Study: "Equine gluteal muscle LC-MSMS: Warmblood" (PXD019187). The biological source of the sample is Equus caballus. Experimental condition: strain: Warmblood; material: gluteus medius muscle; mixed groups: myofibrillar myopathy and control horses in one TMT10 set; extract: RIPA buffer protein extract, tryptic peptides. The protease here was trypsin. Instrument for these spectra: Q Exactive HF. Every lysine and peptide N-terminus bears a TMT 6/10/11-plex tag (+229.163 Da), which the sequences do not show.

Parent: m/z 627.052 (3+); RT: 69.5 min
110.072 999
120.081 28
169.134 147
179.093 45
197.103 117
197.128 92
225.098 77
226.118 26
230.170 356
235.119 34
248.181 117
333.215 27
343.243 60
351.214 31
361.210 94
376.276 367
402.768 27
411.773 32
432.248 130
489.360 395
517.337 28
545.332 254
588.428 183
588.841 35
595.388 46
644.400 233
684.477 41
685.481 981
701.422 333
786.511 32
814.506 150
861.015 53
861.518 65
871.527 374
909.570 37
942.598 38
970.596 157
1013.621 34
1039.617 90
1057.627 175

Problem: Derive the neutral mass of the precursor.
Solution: The value is 1878.134 Da, the product of (m/z − 1.00728) and 3.

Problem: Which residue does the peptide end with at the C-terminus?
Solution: Lysine (K)

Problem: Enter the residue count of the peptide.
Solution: 14 residues long.

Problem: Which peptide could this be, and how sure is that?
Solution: MALVGLGVSHPVLK
Probability correct: 99%

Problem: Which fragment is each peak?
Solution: immonium H 110.072, internal PV-CO 169.134, internal SH-CO 197.103, internal PV 197.128, internal SH 225.098, tag ion 230.170, internal HP 235.119, a(1) 333.215, y(4)²⁺ 343.243, b(1) 361.210, y(1) 376.276, y(5)²⁺ 411.773, b(2) 432.248, y(2) 489.360, a(3) 517.337, b(3) 545.332, y(3) 588.428, b(10)-H2O²⁺ 588.841, b(4) 644.400, y(4) 685.481, b(5) 701.422, a(6) 786.511, b(6) 814.506, b(7) 871.527, y(6) 909.570, a(8) 942.598, b(8) 970.596, b(9)-H2O 1039.617, b(9) 1057.627